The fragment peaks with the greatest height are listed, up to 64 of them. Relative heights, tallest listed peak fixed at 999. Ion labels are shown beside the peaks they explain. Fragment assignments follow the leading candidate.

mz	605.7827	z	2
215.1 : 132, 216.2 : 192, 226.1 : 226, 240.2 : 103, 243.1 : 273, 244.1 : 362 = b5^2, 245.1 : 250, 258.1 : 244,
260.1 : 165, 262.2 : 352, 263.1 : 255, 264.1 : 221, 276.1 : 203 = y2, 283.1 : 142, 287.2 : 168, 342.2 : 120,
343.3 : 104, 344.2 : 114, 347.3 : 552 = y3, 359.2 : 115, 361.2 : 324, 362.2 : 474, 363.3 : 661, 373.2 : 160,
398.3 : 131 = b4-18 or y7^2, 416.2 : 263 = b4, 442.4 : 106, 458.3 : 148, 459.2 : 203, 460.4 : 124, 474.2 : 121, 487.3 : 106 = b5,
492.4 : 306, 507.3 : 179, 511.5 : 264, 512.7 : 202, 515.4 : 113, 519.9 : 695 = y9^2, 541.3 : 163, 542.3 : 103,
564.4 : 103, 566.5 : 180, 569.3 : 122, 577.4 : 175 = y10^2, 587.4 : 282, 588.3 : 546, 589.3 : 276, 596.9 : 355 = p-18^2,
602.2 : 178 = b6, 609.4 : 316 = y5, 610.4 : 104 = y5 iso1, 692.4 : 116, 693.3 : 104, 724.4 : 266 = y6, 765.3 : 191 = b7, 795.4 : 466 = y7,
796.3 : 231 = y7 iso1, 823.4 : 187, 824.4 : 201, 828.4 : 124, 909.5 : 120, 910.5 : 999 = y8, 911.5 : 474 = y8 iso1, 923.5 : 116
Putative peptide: GDKDADYVAEK (0.99)
Modified residues: none
Formula: C51H79N13O21
Precursor error: -0.4 ppm
Bond coverage: 9 of 10
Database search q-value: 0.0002
Precursor neutral mass: 1209.551 Da
Residues whose order the peaks leave open: E10-K11

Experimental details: Experimental condition: organism: enrichment culture (Acetobacterium wieringae and Comamonas sp.); material: cells; medium: H2/bicarbonate minimal medium; treatment: no isoprene; time: 10 days. Proteins were subjected to digestion with trypsin. Instrument: Orbitrap Fusion Lumos (fragmentation by HCD). Fragment m/z values are accurate only to about 0.5.